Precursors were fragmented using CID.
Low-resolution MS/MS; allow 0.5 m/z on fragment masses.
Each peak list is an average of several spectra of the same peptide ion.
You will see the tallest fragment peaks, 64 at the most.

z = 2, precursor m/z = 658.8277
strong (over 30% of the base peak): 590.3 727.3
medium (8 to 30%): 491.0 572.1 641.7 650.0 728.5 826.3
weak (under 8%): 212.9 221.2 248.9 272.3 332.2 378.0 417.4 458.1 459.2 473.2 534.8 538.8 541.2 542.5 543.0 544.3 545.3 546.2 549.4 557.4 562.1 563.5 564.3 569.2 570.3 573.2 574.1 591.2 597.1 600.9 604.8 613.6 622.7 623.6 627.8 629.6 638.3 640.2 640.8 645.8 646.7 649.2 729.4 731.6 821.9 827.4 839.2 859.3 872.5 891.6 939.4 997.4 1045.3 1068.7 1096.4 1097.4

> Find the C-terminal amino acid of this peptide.
R, arginine.

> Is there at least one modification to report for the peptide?
No modifications to list.

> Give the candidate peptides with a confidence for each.
TFELVPGDGEPR (prob. 99%)

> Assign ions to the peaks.
| m/z | ion |
|---|---|
| 458.1 | y4 |
| 473.2 | b4-H2O |
| 491.0 | b4 |
| 534.8 | y10++ |
| 590.3 | b5 |
| 591.2 | b5 iso1 |
| 650.0 | parent-H2O++ |
| 727.3 | y7 |
| 826.3 | y8 |
| 827.4 | y8 iso1 |
| 859.3 | b8 |
| 939.4 | y9 |

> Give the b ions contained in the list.
b4, b5 and b8.

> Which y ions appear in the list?
y4, y7, y8, y9 and y10.